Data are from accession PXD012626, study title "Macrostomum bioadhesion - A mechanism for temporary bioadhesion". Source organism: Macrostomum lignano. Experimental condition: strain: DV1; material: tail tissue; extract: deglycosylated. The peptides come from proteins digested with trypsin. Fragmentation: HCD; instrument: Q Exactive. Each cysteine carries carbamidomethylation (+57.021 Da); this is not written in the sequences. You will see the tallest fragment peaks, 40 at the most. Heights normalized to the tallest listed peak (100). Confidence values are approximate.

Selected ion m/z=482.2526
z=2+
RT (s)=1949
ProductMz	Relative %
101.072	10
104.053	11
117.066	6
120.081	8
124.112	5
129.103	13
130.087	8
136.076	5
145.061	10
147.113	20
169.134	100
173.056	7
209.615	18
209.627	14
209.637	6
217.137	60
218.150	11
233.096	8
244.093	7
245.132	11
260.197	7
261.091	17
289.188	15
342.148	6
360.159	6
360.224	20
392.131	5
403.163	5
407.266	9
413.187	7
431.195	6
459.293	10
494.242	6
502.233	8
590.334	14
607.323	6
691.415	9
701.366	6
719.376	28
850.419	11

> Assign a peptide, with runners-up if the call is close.
1. LMEMVAAAK [0.99]

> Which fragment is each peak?
ion	m/z
a2	217.137
y7	719.376
y4	360.224
y1	147.113
internal ME	261.091
y3	289.188
y6	590.334
y1-H2O	129.103
y2	218.150
y8	850.419
imm. M	104.053
b2	245.132
y5	459.293
y1-NH3	130.087
internal ME-CO	233.096
internal EMVA	431.195
y7-H2O	701.366
internal EMV	360.159
internal EMV-H2O	342.148
internal MEM	392.131

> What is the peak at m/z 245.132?
m/z 245.132 is assigned as b2, that is, the first 2 residues (LM), charge 1+.

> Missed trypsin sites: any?
No site was missed.

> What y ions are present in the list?
y1, y2, y3, y4, y5, y6, y7 and y8.

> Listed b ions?
b2.